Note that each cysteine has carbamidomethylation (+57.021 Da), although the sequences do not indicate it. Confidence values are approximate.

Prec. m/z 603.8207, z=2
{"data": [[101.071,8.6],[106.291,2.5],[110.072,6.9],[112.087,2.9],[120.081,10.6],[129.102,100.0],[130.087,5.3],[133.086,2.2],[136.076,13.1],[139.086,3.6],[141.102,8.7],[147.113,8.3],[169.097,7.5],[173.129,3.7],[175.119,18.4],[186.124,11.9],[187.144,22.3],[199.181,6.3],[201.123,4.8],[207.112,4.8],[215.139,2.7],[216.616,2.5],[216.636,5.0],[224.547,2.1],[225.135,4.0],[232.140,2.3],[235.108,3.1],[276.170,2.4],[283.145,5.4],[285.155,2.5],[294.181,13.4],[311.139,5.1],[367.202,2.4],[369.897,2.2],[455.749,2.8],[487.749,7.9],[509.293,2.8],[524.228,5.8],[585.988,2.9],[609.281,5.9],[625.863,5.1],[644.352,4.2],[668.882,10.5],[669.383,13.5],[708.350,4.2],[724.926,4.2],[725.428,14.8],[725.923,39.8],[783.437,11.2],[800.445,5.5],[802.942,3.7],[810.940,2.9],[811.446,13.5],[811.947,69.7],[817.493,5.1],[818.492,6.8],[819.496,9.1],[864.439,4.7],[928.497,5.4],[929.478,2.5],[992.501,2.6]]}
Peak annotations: y1 at 175.119; y2 at 232.140; y5 at 609.281; y6 at 708.350; y8 at 864.439; y9 at 992.501; b2 at 215.139; y6-CH4SO at 644.352; y8-CH4SO at 800.445; y9-CH4SO at 928.497; a2 at 187.144; imm Q at 101.071; imm R-NH3 at 112.087
Ranked matches:
- TIQGVVVM[Oxidation]MGR (0.55)
- TIQGVVVMM[Oxidation]GR (0.35)
Same sequence; the site is what is uncertain.
Source protein: Elongation factor 2 (H312_02739, A0A059EXU3)
Protein positions: 440-450
Protein's organism: Anncaliia algerae
Observed mass: 1205.627 Da

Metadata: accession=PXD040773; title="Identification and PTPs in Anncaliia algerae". Species: Anncaliia algerae. Conditions of this sample: material: purified polar tubes from germinated spores; extract: 2.5% SDS extract. For digestion, trypsin was used. Setup: Q Exactive HF, HCD.